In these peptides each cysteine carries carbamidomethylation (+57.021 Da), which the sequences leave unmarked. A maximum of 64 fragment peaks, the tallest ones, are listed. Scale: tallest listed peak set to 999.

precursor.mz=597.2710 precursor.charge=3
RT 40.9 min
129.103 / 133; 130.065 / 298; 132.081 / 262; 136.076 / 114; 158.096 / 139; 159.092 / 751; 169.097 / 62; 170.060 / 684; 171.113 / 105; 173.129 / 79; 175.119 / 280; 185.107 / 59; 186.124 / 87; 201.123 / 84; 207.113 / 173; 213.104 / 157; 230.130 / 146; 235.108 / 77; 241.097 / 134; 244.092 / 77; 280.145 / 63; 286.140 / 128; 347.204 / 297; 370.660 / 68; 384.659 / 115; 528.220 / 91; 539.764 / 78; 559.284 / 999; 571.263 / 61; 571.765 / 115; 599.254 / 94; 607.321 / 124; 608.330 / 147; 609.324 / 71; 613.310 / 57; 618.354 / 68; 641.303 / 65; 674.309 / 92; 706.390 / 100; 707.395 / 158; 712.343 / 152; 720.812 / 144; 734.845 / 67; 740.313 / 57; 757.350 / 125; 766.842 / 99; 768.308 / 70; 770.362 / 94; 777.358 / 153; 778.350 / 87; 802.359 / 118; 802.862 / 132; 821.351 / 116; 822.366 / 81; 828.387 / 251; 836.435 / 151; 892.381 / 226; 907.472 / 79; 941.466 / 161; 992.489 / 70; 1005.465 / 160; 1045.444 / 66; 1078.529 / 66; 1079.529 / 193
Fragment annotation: 175.119: y1 +R; 347.204: y3 +TA; 559.284: y5 +PD; 280.145: y5++; 674.309: y6 +D; 821.351: y7 +M(ox); 892.381: y8 +A; 1005.465: y9 +L; 571.765: y10++ +H; 766.842: y13++ +DQF; 802.359: y14++ +A; 757.350: y7-CH4SO; 828.387: y8-CH4SO; 941.466: y9-CH4SO; 1078.529: y10-CH4SO; 539.764: y10-CH4SO++; 734.845: y13-CH4SO++; 770.362: y14-CH4SO++; 768.308: b6-NH3; 384.659: b6-NH3++; 230.130: a2; 528.220: int(DQFH); 159.092: imm. W; 802.862: y14++ M+1
Possible identities:
  WADQFHLAM(ox)DPDTAR	99%
Formula: C78H112N22O25S | Theoretical neutral mass: 1788.7890 Da | Bonds covered: 10 of 14 | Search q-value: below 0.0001 | Protein's organism: Frankia alni | Observed mass: 1788.791 Da | Residues the ladder does not order: D3-F5, P11-D12, T13-A14

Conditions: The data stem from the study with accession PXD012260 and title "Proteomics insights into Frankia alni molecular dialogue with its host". The biological source of the sample is Frankia alni ACN14a. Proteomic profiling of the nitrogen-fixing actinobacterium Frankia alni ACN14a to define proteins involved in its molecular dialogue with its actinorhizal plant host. The sample: strain: ACN14a. Peptides were generated by digestion with trypsin. The mass spectrometer was Q Exactive.